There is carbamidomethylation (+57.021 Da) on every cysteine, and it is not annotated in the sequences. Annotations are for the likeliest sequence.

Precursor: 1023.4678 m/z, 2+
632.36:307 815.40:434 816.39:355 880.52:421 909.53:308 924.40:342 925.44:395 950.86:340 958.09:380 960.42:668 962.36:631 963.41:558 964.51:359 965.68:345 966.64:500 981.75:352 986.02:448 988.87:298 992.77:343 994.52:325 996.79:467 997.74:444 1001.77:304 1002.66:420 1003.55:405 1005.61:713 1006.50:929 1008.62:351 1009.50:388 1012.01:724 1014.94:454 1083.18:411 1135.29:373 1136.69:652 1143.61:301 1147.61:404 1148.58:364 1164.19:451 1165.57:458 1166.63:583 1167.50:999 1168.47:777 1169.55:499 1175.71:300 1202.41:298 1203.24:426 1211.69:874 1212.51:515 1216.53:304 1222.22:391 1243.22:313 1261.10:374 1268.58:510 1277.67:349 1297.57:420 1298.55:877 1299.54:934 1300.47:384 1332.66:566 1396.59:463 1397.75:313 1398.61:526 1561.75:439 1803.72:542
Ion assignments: 815.40 -> y7 | 962.36 -> y8 | 1166.63 -> y10 | 1297.57 -> y11 | 1396.59 -> y12 | 1202.41 -> a10 | 1397.75 -> y12 13C
Rank 1: QDEIYVMGFFDNLNDPK selected as M+1
Confidence: unlikely
Competing matches: QDEIYVMGFFDNLN[+0.9840]DPK (unlikely); QDEIYVMGFFDN[+0.9840]LNDPK (unlikely)
Neutral mass: 2044.921 Da (M+1 peak)

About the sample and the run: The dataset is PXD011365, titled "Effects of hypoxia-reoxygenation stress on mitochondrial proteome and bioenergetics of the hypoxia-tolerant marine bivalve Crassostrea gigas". Organism of origin: Magallana gigas. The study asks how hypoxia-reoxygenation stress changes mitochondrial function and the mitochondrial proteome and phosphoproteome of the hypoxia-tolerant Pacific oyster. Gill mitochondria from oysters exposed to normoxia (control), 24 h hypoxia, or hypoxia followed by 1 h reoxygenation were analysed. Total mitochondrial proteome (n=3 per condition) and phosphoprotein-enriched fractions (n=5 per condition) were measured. Experimental condition: material: gill mitochondria; extract: phosphoprotein-enriched mitochondrial proteins. Digested with trypsin. Fragment tolerance: 0.5 m/z.